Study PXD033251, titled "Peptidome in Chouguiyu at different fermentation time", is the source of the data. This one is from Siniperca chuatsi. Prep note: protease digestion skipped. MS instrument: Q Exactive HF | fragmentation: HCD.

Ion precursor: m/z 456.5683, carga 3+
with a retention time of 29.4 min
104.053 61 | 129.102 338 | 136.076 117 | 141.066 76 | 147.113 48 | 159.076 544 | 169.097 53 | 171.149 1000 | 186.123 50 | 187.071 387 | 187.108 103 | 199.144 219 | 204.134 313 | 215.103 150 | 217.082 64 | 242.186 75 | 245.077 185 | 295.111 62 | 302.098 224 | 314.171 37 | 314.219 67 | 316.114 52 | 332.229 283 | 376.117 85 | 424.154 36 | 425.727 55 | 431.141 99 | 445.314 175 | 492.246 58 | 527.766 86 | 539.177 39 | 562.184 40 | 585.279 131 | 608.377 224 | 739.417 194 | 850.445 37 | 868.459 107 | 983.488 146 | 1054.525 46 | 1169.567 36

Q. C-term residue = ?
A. That is lysine (K).

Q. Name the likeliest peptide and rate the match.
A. VVDADEMYLKGK (prob. 0.99)

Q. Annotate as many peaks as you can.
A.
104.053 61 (immonium M) | 129.102 338 (y1-H2O) | 136.076 117 (immonium Y) | 141.066 76 (?) | 147.113 48 (y1) | 159.076 544 (internal DA-CO) | 169.097 53 (?) | 171.149 1000 (a2) | 186.123 50 (y2-H2O) | 187.071 387 (internal DA) | 187.108 103 (y2-NH3) | 199.144 219 (b2) | 204.134 313 (y2) | 215.103 150 (internal VD) | 217.082 64 (internal DE-CO) | 242.186 75 (internal LK) | 245.077 185 (internal DE) | 295.111 62 (internal MY) | 302.098 224 (internal DAD) | 314.171 37 (b3) | 314.219 67 (y3-H2O) | 316.114 52 (internal ADE) | 332.229 283 (y3) | 376.117 85 (internal DEM) | 424.154 36 (internal EMY) | 425.727 55 (y7-H2O²⁺) | 431.141 99 (internal DADE) | 445.314 175 (y4) | 492.246 58 (y8²⁺) | 527.766 86 (y9²⁺) | 539.177 39 (internal DEMY) | 562.184 40 (?) | 585.279 131 (y10²⁺) | 608.377 224 (y5) | 739.417 194 (y6) | 850.445 37 (y7-H2O) | 868.459 107 (y7) | 983.488 146 (y8) | 1054.525 46 (y9) | 1169.567 36 (?)

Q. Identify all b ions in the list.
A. b2 and b3.

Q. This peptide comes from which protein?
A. Fast skeletal muscle myosin heavy chain isoform 2 (G0YU49), residues 40 to 51 (not unique: other genes encoding it, 4).

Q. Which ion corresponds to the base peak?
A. The annotation at m/z 171.149 is a2, which stands for the first 2 residues (VV), charge 1+, minus CO.